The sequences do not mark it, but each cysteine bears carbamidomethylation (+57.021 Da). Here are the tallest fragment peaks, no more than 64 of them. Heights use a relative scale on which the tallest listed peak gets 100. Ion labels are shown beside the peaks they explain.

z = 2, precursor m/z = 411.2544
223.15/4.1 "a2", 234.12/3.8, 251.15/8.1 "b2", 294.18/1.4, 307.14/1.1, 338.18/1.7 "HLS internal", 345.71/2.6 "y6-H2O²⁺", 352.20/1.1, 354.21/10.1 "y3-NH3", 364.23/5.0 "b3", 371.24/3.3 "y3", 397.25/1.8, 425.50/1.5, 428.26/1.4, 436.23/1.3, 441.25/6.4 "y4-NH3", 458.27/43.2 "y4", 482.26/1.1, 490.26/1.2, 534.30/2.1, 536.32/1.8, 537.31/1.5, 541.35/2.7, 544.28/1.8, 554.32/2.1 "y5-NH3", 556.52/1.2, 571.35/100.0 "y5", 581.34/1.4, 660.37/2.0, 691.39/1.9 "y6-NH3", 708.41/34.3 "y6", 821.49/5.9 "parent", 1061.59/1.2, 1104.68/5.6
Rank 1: LHLSPVR (confidence 80%)

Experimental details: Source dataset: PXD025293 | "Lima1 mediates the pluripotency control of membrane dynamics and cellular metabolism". organism=Mus musculus. The sample: treatment: proximity-dependent biotinylation of Lima1 interactors; extract: anti-biotin antibody enrichment of biotinylated peptides. Proteolytic enzyme: trypsin. The mass spectrometer was timsTOF Pro. Peaks come from MaxQuant's processed lists, in which most multiply charged fragments are given as 1+.